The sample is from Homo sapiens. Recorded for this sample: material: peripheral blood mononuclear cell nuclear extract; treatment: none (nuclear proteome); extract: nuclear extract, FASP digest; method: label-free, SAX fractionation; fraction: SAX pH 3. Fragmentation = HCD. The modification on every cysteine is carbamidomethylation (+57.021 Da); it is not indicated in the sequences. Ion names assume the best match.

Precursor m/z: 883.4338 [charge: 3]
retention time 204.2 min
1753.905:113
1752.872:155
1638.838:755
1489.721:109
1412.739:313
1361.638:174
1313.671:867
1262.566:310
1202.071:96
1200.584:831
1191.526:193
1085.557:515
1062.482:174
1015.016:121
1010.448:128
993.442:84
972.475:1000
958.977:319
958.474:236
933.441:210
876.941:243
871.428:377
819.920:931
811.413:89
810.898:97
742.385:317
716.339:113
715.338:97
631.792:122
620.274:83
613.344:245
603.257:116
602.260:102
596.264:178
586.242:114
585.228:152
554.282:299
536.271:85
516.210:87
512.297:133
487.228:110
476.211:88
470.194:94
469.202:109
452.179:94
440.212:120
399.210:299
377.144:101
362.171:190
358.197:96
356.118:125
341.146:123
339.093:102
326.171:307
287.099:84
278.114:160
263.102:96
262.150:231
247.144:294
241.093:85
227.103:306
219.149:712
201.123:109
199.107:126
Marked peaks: 199.107 -> PE-CO internal, 201.123 -> SI internal, 219.149 -> a2, 227.103 -> PE internal, 247.144 -> b2, 262.150 -> y2, 263.102 -> FD internal, 278.114 -> YN internal, 287.099 -> DNG internal, 326.171 -> PEV internal, 341.146 -> NPE internal, 362.171 -> b3, 377.144 -> FDN internal, 399.210 -> y3, 440.212 -> NPEV internal, 476.211 -> b4, 512.297 -> y4, 516.210 -> b5-NH3, 554.282 -> PEVLD internal, 602.260 -> b6-H2O, 613.344 -> y5, 715.338 -> b7-H2O, 742.385 -> y6, 811.413 -> y14-NH3^2, 819.920 -> y14^2, 871.428 -> y7, 876.941 -> y15^2, 958.474 -> y16^2, 958.977 -> y16^2+i, 972.475 -> y8, 1015.016 -> y17^2, 1085.557 -> y9, 1200.584 -> y10, 1313.671 -> y11, 1412.739 -> y12, 1638.838 -> y14, 1752.872 -> y15
Sequences that fit:
  VFDNGSIYNPEVLDITEETLHSR - 0.99
Calculated mass: 2647.2766 Da
Organism: Homo sapiens
Observed mass: 2647.280 Da
Residues whose order the peaks leave open: V1-F2, G5-S6, P10-E11, S22-R23